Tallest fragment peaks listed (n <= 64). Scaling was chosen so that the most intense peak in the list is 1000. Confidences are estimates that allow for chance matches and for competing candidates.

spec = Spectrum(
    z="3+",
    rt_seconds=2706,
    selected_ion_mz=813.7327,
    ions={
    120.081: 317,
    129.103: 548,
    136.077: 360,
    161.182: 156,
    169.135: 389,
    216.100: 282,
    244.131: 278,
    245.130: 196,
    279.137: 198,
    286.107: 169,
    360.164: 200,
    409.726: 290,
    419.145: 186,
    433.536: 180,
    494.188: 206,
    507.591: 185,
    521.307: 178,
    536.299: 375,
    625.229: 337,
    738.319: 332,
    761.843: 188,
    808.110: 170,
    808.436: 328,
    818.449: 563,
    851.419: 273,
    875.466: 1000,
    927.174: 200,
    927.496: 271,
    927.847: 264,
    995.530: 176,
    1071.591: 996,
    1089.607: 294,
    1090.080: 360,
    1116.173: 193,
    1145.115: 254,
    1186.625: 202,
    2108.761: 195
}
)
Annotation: y5 (521.307); y8 +PAE (818.449); y8²⁺ (409.726); y9 +G (875.466); y11 +PV (1071.591); y11²⁺ (536.299); y12 +D (1186.625); b2 +NT (216.100); b4 +YD (494.188); b5 +M (625.229); b6 +I (738.319); y1-H2O (129.103); internal-DSTD (419.145); imm F (120.081); imm Y (136.077)
Putative peptide: NTYDMIIVDSTDPVGPAEGLFGK (prob. 90%)
PTMs: none | Error: +3.6 ppm | From protein: Polyamine aminopropyltransferase (speE, A0A1M6L4E5) | Location: 147-169 | Order not fixed by the main ion series: N1-T2, Y3-D4, I7-T11, P13-V14, P16-E18, G19-K23

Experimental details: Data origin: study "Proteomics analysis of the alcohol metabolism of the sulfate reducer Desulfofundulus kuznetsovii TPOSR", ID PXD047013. The sample material stems from Desulfofundulus sp. TPOSR. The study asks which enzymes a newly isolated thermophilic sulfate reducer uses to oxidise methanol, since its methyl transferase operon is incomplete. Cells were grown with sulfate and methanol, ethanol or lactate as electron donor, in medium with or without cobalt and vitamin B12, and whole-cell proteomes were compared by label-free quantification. The sample: strain: TPOSR (DSM 110707); genome: GCF_011393055.1; material: cells; treatment: lactate (20 mM) as electron donor; time: mid-exponential phase. enzyme=trypsin. Spectra were acquired by HCD fragmentation; the instrument was Orbitrap Exploris 480.